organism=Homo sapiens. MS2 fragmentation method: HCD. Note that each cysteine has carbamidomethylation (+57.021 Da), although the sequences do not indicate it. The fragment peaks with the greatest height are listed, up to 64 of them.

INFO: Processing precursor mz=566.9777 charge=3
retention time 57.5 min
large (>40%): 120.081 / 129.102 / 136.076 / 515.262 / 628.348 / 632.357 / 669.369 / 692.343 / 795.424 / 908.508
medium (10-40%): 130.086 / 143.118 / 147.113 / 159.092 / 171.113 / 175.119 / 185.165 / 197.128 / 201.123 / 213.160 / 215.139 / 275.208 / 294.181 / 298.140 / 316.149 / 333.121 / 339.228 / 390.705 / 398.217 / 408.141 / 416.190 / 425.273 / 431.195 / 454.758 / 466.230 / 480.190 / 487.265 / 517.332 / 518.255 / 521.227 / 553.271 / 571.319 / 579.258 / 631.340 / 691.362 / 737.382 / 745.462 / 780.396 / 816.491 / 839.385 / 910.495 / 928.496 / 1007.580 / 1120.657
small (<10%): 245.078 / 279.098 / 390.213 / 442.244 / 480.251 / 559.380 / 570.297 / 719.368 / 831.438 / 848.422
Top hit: M[Oxidation]GGAFVLVLYDEIKK (confidence 0.50) / M[Oxidation]GGAFVLVLYDELKK (confidence 0.50)
Leucine and isoleucine cannot be told apart here.
Measured neutral mass: 1697.911 Da
Assignments, taking the likeliest candidate:
| m/z | ion |
|---|---|
| 147.113 | y1 +K |
| 275.208 | y2 +K |
| 517.332 | y4 +EI |
| 632.357 | y5 +D |
| 795.424 | y6 +Y |
| 398.217 | y6²⁺ |
| 908.508 | y7 +L |
| 454.758 | y7²⁺ |
| 1007.580 | y8 +V |
| 1120.657 | y9 +L |
| 333.121 | b4 |
| 480.190 | b5 +F |
| 579.258 | b6 +V |
| 692.343 | b7 +L |
| 129.102 | y1-H2O |
| 130.086 | y1-NH3 |
| 416.190 | b5-CH4SO |
| 515.262 | b6-CH4SO |
| 628.348 | b7-CH4SO |
| 185.165 | VL-CO internal |
| 213.160 | VL internal |
| 245.078 | DE internal |
| 279.098 | YD internal |
| 408.141 | YDE internal |
| 521.227 | LYDE internal |
| 120.081 | F immonium |
| 136.076 | Y immonium |